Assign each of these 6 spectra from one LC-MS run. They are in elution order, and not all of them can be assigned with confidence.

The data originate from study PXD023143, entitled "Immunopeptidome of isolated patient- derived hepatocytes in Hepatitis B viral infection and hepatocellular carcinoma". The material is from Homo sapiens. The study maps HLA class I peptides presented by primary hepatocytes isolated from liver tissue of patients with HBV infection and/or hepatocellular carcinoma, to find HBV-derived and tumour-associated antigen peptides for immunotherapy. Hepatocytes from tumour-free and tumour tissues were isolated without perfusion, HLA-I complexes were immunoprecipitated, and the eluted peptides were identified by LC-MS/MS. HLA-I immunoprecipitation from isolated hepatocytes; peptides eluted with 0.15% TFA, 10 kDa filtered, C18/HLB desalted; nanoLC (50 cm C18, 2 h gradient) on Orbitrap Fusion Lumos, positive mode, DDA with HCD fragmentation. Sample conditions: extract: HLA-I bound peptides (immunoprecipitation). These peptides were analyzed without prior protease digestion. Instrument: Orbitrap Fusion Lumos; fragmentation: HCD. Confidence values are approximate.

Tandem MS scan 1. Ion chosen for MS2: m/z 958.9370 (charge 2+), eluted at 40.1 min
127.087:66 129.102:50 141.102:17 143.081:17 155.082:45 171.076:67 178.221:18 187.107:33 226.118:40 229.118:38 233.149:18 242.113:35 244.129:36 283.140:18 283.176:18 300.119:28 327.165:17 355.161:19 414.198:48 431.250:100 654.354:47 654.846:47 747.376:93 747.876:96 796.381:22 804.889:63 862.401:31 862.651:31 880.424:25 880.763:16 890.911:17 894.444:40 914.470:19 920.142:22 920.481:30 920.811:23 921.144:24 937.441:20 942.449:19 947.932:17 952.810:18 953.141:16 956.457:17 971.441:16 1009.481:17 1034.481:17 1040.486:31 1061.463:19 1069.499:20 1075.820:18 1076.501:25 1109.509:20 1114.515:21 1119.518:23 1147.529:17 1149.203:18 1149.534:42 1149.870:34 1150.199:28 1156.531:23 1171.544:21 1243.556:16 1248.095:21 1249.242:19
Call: not identified

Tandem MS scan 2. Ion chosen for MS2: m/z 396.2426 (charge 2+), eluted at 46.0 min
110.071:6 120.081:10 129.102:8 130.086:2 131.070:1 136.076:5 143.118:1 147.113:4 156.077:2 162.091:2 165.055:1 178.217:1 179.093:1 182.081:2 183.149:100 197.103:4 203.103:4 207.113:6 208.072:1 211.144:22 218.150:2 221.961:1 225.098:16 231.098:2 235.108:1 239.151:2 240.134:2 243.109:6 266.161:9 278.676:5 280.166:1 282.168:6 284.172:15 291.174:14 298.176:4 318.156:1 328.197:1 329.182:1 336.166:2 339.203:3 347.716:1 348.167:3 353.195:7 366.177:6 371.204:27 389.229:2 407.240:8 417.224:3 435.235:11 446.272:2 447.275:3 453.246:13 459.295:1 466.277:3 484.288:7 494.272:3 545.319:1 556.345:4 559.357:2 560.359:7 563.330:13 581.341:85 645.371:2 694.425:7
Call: PLPISHK (fairly high)
Mods: none
Calculated mass: 790.4701 Da
Marked peaks:
m/z 183.15: a2
m/z 581.34: y5
m/z 371.20: y3
m/z 211.14: b2
m/z 225.10: int(SH)
m/z 284.17: y2
m/z 291.17: y5 2+
m/z 563.33: y5-H2O
m/z 435.24: int(PISH)
m/z 266.16: y2-H2O
m/z 129.10: y1-H2O
m/z 484.29: y4
m/z 694.43: y6
m/z 353.20: y3-H2O
m/z 110.07: immonium H
m/z 282.17: y5-H2O 2+
m/z 197.10: int(SH-CO)
m/z 298.18: int(PIS)
m/z 147.11: y1
m/z 339.20: y6-NH3 2+
m/z 466.28: y4-H2O
m/z 130.09: y1-NH3
m/z 645.37: b6
m/z 347.72: y6 2+
m/z 280.17: int(PIS-H2O)

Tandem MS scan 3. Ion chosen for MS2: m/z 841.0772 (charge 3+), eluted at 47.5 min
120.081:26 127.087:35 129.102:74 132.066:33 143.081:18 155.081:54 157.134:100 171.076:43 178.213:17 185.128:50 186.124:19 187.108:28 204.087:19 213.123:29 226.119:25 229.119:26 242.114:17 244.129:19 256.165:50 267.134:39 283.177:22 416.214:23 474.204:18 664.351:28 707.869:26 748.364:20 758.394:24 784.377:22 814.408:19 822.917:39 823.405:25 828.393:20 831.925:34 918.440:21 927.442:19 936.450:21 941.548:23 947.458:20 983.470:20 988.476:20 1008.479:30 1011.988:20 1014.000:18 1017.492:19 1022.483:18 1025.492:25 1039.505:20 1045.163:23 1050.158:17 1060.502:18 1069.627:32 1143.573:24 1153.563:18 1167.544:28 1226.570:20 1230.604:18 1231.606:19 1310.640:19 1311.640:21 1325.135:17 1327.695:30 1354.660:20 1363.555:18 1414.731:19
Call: unassigned

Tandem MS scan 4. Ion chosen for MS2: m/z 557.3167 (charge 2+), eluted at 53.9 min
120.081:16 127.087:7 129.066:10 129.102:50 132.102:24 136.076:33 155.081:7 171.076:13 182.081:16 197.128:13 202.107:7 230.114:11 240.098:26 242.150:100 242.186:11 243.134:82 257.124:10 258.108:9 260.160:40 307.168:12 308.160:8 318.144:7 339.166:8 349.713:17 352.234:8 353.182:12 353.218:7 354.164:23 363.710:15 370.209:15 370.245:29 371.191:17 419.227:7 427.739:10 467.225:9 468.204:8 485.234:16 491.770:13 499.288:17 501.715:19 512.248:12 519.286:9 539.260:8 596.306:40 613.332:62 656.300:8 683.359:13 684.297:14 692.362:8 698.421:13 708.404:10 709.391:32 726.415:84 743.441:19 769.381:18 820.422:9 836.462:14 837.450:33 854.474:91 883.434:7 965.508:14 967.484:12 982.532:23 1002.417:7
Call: KLQENLQQL (fairly high)
Mods: none
Calculated mass: 1112.6190 Da
Marked peaks:
m/z 242.15: y2-H2O
m/z 854.47: b7
m/z 726.42: b6
m/z 243.13: y2-NH3
m/z 613.33: b5
m/z 260.16: y2
m/z 596.31: b5-NH3
m/z 837.45: b7-NH3
m/z 709.39: b6-NH3
m/z 370.25: b3
m/z 240.10: int(QE-H2O)
m/z 132.10: y1
m/z 982.53: b8
m/z 371.19: y3-NH3
m/z 499.29: b4
m/z 485.23: int(LQEN)
m/z 363.71: b6 2+
m/z 370.21: y3-H2O
m/z 836.46: b7-H2O
m/z 965.51: b8-NH3
m/z 491.77: b8 2+
m/z 698.42: a6
m/z 307.17: b5 2+
m/z 230.11: int(QE-CO)
m/z 242.19: b2
m/z 257.12: int(QQ)
m/z 708.40: b6-H2O
m/z 427.74: b7 2+
m/z 258.11: int(QE)
m/z 352.23: b3-H2O
m/z 419.23: b7-NH3 2+
m/z 353.22: b3-NH3

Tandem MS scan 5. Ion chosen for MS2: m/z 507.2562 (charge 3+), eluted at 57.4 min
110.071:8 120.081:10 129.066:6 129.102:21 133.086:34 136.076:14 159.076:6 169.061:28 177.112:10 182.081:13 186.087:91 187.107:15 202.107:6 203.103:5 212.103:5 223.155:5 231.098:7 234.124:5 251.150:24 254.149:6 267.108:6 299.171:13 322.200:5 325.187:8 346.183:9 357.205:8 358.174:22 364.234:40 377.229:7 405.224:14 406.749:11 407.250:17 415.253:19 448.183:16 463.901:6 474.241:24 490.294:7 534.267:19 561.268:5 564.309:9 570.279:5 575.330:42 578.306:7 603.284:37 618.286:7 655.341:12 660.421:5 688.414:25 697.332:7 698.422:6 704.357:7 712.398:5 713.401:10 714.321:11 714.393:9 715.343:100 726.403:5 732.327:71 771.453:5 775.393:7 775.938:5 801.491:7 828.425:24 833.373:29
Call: unidentified
Part of the spectrum fits: GQLPGLHEY (2+, m/z 507.26): y1 182.08, b2 186.09, b3 299.17, y3 448.18, y4 561.27, y5 618.29, y6 715.34, y7 828.43

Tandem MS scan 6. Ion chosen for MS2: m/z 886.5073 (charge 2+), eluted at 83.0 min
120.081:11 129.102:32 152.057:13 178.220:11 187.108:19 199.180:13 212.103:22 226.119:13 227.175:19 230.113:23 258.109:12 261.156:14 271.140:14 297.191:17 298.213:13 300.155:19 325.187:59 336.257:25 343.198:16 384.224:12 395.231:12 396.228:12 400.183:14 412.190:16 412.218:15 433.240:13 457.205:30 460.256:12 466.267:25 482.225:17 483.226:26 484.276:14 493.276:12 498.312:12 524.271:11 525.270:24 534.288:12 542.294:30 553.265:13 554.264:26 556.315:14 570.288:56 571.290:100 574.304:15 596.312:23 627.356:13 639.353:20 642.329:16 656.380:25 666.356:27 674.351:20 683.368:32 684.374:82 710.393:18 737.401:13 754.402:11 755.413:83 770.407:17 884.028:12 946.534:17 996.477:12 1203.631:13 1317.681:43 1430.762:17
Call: no confident match
Part of the spectrum fits: GATLINEQWLLTTAKN (2+, m/z 886.98): b3 230.11, y2 261.16, b4 343.20, y4 433.24, y5 534.29, y8 946.53, y10 1203.63, y11 1317.68, y12 1430.76